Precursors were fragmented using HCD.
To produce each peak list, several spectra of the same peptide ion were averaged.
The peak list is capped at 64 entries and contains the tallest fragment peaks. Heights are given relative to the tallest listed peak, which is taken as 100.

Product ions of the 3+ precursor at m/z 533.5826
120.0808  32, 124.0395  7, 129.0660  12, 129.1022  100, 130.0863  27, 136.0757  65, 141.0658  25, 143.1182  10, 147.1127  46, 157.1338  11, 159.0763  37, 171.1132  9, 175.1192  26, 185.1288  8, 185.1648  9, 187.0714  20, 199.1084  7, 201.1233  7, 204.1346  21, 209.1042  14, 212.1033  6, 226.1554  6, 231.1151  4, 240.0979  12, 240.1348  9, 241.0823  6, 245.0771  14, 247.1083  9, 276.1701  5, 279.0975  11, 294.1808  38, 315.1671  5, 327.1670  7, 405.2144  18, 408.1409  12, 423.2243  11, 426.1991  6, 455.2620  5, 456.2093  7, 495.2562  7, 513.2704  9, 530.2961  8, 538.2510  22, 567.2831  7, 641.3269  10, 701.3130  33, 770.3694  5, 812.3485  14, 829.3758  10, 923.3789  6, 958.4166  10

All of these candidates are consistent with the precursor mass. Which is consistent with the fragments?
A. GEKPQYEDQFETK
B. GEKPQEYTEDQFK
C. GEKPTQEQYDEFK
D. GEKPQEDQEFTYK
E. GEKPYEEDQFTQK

The answer is C.

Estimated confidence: confident, 99%
Peak labels: imm. F (120.08); y1-H2O (129.10); y1-NH3 (130.09); imm. Y (136.08); y1 (147.11); a2 (159.08); PT-CO internal (171.11); b2 (187.07); PT internal (199.11); KP internal (226.16); DE internal (245.08); y2-H2O (276.17); YD internal (279.10); y2 (294.18); b3 (315.17); PTQ internal (327.17); y3-H2O (405.21); YDE internal (408.14); y3 (423.22); KPTQ internal (455.26); PTQE internal (456.21); b5-H2O (495.26); b5 (513.27); y4 (538.25); b6 (641.33); y5 (701.31); b7 (770.37); y6-NH3 (812.35); y6 (829.38); y7 (958.42)